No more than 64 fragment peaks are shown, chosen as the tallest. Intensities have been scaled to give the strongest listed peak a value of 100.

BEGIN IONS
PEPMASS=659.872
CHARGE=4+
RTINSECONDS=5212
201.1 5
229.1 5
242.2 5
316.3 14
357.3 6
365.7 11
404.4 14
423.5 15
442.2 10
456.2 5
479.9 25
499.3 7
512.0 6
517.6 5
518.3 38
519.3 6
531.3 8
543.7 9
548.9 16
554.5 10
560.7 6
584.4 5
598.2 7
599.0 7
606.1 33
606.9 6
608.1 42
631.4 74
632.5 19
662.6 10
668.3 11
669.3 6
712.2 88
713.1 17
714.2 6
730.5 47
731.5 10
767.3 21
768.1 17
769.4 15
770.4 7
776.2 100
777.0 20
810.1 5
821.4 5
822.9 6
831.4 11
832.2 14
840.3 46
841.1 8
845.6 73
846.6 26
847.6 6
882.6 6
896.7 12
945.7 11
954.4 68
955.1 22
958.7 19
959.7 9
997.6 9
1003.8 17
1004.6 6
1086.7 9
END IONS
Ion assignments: 776.2 y13 2+ | 712.2 y12 2+ | 631.4 b3 | 845.6 b5 | 954.4 y16 2+ | 730.5 b4 | 840.3 y14 2+ | 608.1 b8 2+ | 518.3 b2 | 606.1 y10 2+ | 846.6 b5 isotope | 479.9 b6 2+ | 958.7 b6 | 632.5 b3 isotope | 1003.8 y17 2+ | 548.9 y9 2+ | 769.4 y6 | 423.5 b5 2+ | 404.4 b1 or y10 3+ | 316.3 b3 2+ | 896.7 y15 2+ | 668.3 y5 | 442.2 y11 3+ or y7 2+ | 662.6 y11 2+ | 731.5 b4 isotope | 997.6 y8 | 1086.7 b7 | 959.7 b6 isotope | 531.3 y4 | 770.4 y6 isotope | 499.3 y8 2+ | 882.6 y7 | 519.3 b2 isotope | 669.3 y5 isotope
Sequence: (itraq8)-VNIVDLQQVINVDLTHIENR - almost certain, 99%
Molecular formula: C108[13C]7H194N33[15N]O36 | Theoretical neutral mass: 2635.4600 Da | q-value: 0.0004 | Order not fixed by the main ion series: V1-N2, I17-R20

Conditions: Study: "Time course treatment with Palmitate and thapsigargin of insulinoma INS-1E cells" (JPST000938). Taxonomy: Rattus rattus. Sample conditions: material: INS-1E insulinoma cells; strain: INS-1E. Proteins were subjected to digestion with trypsin. MS instrument: LTQ Orbitrap Velos | fragmentation: CID. MS2 resolution: low (0.5 m/z tolerance).